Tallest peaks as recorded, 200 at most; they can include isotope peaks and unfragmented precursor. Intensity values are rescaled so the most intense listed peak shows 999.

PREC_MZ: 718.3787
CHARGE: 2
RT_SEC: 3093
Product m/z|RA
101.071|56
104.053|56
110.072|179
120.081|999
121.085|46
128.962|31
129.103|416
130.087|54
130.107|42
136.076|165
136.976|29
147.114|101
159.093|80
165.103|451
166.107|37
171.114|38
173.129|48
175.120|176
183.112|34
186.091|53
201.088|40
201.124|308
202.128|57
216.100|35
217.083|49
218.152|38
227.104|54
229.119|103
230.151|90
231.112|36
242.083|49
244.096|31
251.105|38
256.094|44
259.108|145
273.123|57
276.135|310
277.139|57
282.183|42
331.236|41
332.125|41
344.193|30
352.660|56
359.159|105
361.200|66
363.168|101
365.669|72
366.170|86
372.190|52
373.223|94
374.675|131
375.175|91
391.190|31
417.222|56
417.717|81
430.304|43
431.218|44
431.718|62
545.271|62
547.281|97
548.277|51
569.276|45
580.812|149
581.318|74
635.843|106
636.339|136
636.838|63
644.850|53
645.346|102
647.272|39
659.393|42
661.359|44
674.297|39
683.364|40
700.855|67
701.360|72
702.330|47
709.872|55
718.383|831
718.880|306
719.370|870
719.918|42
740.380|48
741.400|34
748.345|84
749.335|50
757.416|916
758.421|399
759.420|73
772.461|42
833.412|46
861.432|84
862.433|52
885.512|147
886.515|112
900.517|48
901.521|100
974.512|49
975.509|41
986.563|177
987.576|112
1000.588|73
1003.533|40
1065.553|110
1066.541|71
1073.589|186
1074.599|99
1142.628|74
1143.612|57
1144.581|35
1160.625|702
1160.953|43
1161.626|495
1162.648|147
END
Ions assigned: 175.120 [y1], 361.200 [y2], 547.281 [y3], 757.416 [y5], 885.512 [y6], 986.563 [y7], 1073.589 [y8], 1160.625 [y9], 580.812 [y9 2+], 644.850 [y10 2+], 276.135 [b2], 363.168 [b3], 1142.628 [y9-H2O], 1143.612 [y9-NH3], 635.843 [y10-H2O 2+], 636.339 [y10-NH3 2+], 259.108 [b2-NH3], 709.872 [precursor-NH3 2+], 718.383 [precursor 2+], 216.100 [QS internal], 230.151 [TK internal], 101.071 [immonium Q], 120.081 [immonium F], 159.093 [immonium W], 121.085 [immonium F 13C], 277.139 [b2 13C], 581.318 [y9 2+ 13C], 636.838 [y10-NH3 2+ 13C], 718.880 [precursor 2+ 13C], 758.421 [y5 13C], 759.420 [y5 13C2], 886.515 [y6 13C], 1074.599 [y8 13C], 1161.626 [y9 13C]
Putative peptide: FQSSTKPLWWR
Est. probability: 0.99
Alternatives: n/a
Modifications: none
Elemental formula: C69H98N18O16
Theoretical neutral mass: 1434.7408 Da
Intensity explained: 53%
Cleavages seen: 9 of 10
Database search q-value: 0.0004
Protein: Cytochrome c oxidase subunit 7, mitochondrial (COX7, P10174)
Residues: 12-22
Species: Saccharomyces cerevisiae
Observed mass: 1434.743 Da
Peptide ends: one end was not made by the enzyme
Order taken from the database: P7-L8

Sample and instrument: This sample is of Saccharomyces cerevisiae origin. The sample: material: mitochondria; genotype: wild type; method: Orbitrap Exploris 480, DDA positive mode. Digestion protease: trypsin. The data were collected using HCD fragmentation.